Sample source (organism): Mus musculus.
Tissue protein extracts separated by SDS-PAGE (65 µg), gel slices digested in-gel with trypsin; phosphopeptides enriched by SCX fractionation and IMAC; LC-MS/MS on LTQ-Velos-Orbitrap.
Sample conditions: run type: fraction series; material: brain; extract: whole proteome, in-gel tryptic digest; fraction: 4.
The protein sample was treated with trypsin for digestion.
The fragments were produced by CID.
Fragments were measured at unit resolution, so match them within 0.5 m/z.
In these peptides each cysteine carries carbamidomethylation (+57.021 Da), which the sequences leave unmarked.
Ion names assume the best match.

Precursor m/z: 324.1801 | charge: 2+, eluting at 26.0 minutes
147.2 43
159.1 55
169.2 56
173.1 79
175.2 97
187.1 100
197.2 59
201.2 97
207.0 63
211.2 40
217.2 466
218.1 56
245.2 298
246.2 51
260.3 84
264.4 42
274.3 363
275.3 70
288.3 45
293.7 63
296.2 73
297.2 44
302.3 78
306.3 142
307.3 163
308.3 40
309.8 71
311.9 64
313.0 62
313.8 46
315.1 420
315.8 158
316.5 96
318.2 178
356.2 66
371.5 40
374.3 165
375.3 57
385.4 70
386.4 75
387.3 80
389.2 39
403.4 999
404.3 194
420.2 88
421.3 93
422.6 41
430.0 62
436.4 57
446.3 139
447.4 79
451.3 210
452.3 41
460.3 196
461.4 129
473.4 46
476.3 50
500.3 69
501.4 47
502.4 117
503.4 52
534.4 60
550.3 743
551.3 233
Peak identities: 147.2 (y1), 403.4 (y5), 245.2 (b2), 201.2 (y2-NH3), 217.2 (a2), 288.3 (a3), 315.1 (prec-H2O²⁺), 404.3 (y5 13C)
Interpretation: FPAGGAK - 95%
Modifications: none; Chemical formula: C30H46N8O8; Precursor mass error: +2.8 ppm; Bond coverage: 2 of 6; Organism: Mus musculus; Residues whose order the peaks leave open: F1-P2, A3-A6